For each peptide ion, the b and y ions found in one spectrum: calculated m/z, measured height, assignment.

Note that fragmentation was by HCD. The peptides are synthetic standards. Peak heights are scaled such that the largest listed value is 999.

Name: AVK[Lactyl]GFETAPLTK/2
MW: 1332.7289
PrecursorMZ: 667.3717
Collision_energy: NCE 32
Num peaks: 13
147.113 378 y(1)
171.113 256 b(2)
248.160 180 y(2)
371.229 492 b(3)
428.250 102 b(4)
458.297 756 y(4)
529.334 112 y(5)
582.319 255 y(10)^2
630.382 396 y(6)
759.425 232 y(7)
906.493 174 y(8)
963.515 999 y(9)
1163.631 153 y(10)

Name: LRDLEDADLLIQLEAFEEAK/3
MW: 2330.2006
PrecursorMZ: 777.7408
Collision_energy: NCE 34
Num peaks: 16
147.113 531 y(1)
218.150 160 y(2)
312.155 231 y(5)^2
314.177 229 b(5)^2
589.309 699 y(10)^2
694.341 194 y(6)
742.373 226 b(6)
823.383 238 y(7)
928.437 999 b(8)
936.467 323 y(8)
1041.521 719 b(9)
1064.526 318 y(9)
1154.605 445 b(10)
1177.610 196 y(10)
1267.689 645 b(11)
1395.748 205 b(12)

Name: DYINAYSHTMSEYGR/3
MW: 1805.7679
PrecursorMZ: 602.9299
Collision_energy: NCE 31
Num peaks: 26
175.119 556 y(1)
232.140 58 y(2)
279.098 999 b(2)
392.182 121 b(3)
395.204 263 y(3)
482.712 39 b(8)^2
490.716 236 y(8)^2
533.235 7 b(9)^2
534.232 245 y(9)^2
611.278 397 y(5)
615.764 335 y(10)^2
642.272 59 b(11)^2
651.283 205 y(11)^2
708.304 508 y(12)^2
740.325 49 b(6)
742.319 107 y(6)
764.846 312 y(13)^2
788.325 20 b(13)^2
827.357 31 b(7)
843.367 293 y(7)
980.425 160 y(8)
1065.464 17 b(9)
1067.458 381 y(9)
1230.521 126 y(10)
1301.558 5 y(11)
1415.601 9 y(12)

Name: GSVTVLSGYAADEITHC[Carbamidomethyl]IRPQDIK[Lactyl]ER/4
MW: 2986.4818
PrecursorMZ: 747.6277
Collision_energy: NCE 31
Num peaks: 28
145.061 351 b(2)
175.119 999 y(1)
244.129 338 b(3)
345.177 592 b(4)
444.245 286 b(5)
479.254 112 y(7)^2
557.304 486 y(8)^2
613.846 110 y(9)^2
617.362 777 y(4)
644.361 75 b(7)
693.862 26 y(10)^2
708.688 83 y(17)^3
752.707 60 b(21)^3
763.043 49 y(18)^3
782.050 209 y(19)^3
801.394 263 b(16)^2
915.461 30 y(23)^3
933.978 31 y(14)^2
935.483 172 b(10)
938.464 15 b(25)^3
957.500 51 y(7)
977.494 145 y(25)^3
1027.010 50 y(16)^2
1062.529 70 y(17)^2
1128.557 43 b(21)^2
1144.060 83 y(18)^2
1216.087 92 y(20)^2
1250.590 28 b(13)